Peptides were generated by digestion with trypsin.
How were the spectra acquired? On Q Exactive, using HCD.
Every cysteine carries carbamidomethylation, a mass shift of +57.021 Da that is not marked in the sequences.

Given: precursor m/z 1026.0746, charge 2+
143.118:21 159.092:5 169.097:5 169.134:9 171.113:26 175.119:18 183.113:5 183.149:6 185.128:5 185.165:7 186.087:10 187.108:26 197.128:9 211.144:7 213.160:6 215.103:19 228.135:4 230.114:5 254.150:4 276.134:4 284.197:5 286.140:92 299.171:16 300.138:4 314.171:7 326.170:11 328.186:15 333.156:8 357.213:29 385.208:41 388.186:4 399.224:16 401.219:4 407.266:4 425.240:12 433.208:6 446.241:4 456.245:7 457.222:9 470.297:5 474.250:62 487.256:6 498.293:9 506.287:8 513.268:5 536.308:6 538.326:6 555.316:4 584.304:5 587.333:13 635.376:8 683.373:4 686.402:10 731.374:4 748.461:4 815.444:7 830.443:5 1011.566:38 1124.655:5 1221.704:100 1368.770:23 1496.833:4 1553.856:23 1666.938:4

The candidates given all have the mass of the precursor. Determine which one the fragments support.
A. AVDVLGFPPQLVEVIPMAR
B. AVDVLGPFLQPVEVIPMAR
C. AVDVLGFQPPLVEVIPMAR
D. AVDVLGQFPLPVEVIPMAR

Answer D: AVDVLGQFPLPVEVIPMAR. Match counts for b and y ions: 13 for A, 15 for B, 16 for C and 20 for D.

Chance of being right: 99%
Fragment annotation:
y1: 175.119
y4: 474.250
y5: 587.333
y6: 686.402
y7: 815.444
y9: 1011.566
y9++: 506.287
y10: 1124.655
y11: 1221.704
y12: 1368.770
y13: 1496.833
y14: 1553.856
y15: 1666.938
b2: 171.113
b3: 286.140
b4: 385.208
b5: 498.293
b6: 555.316
b7: 683.373
b8: 830.443
y4-NH3: 457.222
a2: 143.118
a4: 357.213
a5: 470.297
int(PV-CO): 169.134
int(PL-CO): 183.149
int(VL-CO): 185.165
int(GQ): 186.087
int(VD-CO): 187.108
int(PV): 197.128
int(PL): 211.144
int(VL): 213.160
int(VD): 215.103
int(QF): 276.134
int(LGQ): 299.171
int(PMA): 300.138
int(VDV): 314.171
int(PVE): 326.170
int(DVL): 328.186
int(GQF): 333.156
int(PLPV): 407.266
int(PVEV): 425.240
int(LGQF): 446.241
int(PLPVE): 536.308
int(PVEVI): 538.326
int(PLPVEV): 635.376